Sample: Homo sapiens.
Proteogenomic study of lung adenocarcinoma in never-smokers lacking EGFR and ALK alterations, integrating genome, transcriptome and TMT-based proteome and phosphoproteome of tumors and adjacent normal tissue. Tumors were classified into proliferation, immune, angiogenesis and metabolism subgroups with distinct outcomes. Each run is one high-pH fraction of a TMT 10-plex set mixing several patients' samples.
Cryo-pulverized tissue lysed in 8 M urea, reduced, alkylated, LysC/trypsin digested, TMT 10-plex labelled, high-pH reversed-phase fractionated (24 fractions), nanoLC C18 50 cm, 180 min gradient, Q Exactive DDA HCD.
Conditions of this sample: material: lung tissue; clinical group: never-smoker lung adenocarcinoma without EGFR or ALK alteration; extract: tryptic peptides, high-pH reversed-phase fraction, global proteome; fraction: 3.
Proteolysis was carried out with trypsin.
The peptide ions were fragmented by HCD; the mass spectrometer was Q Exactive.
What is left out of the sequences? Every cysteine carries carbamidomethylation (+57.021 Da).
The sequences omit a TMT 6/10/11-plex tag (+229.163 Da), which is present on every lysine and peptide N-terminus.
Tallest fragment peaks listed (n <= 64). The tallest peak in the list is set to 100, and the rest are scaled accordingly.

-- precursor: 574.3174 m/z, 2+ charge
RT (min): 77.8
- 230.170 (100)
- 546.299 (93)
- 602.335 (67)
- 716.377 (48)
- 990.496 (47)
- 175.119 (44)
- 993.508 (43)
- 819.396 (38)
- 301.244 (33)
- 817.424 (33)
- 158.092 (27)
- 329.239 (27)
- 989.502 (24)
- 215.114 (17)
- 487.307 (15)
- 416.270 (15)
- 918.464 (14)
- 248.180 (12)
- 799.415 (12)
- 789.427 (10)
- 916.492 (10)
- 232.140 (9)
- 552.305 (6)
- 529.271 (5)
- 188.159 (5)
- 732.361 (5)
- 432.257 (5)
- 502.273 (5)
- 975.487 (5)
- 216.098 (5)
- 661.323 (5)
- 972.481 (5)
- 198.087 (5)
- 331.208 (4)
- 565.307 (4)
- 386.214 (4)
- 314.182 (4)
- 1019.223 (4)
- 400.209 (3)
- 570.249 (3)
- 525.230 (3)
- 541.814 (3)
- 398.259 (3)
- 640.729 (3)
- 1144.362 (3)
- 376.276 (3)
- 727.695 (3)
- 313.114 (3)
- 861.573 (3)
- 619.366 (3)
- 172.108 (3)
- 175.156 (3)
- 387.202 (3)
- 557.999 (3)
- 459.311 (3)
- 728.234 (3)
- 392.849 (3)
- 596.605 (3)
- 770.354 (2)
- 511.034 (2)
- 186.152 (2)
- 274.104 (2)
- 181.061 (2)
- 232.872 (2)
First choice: VSADNTVGR [confident, 99%]
Elemental formula: C44[13C]4H83N14[15N]O17
Monoisotopic mass: 1146.6196 Da
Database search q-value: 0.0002
Species: Homo sapiens
Measured neutral mass: 1146.620 Da
Residues the ladder does not order: none
Fragment annotation: y1-NH3 158.092; y1 175.119; int(NT-H2O) 198.087; y2-NH3 215.114; int(NT) 216.098; tag ion 230.170; y2 232.140; int(SAD) 274.104; a1 301.244; y3-NH3 314.182; b1 329.239; y3 331.208; b2-H2O 398.259; b2 416.270; y4 432.257; a3 459.311; b3 487.307; y5-NH3 529.271; y5 546.299; precursor-H2O++ 565.307; b4 602.335; y6 661.323; b5 716.377; y7 732.361; a6 789.427; b6-H2O 799.415; b6 817.424; y8 819.396; b7 916.492